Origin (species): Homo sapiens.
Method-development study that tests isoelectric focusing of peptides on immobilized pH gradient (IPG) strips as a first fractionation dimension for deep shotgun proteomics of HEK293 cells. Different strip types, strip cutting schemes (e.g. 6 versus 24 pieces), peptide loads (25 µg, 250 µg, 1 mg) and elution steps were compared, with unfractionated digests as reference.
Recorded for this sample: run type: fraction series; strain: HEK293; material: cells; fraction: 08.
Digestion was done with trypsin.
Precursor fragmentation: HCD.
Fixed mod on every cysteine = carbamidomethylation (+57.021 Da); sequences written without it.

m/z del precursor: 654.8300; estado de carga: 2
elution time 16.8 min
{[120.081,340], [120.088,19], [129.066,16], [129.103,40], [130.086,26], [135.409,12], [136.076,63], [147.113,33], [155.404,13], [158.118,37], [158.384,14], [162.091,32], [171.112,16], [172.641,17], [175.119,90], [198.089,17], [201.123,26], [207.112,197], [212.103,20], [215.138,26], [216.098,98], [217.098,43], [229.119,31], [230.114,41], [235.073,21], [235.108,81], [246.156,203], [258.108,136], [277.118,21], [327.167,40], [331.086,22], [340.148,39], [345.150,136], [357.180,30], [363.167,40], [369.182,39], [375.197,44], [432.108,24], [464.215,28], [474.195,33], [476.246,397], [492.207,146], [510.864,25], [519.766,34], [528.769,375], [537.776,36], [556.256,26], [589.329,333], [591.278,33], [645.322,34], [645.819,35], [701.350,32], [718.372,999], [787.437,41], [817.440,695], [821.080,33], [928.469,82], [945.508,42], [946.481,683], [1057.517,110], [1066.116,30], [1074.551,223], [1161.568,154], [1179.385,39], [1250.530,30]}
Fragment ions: [(120.081, "Imm-F"), (175.119, "y1"), (201.123, "int EV-CO"), (207.112, "a2"), (215.138, "int IT"), (216.098, "int SQ"), (217.098, "b2-H2O"), (229.119, "int EV"), (230.114, "int QE-CO"), (235.108, "b2"), (246.156, "y2"), (258.108, "int QE"), (345.150, "b3-H2O"), (363.167, "b3"), (375.197, "y3"), (464.215, "a4"), (474.195, "b4-H2O"), (476.246, "y4"), (492.207, "b4"), (528.769, "y9-H2O^2"), (537.776, "y9^2"), (589.329, "y5"), (591.278, "b5"), (645.819, "parent-H2O^2"), (701.350, "y6-NH3"), (718.372, "y6"), (817.440, "y7"), (928.469, "y8-H2O"), (946.481, "y8"), (1057.517, "y9-NH3"), (1074.551, "y9"), (1161.568, "y10")]
Match: FSQEVQ(deam)ITEAR, fairly high
Elemental formula: C56H89N15O21 | Precursor error: +7.4 ppm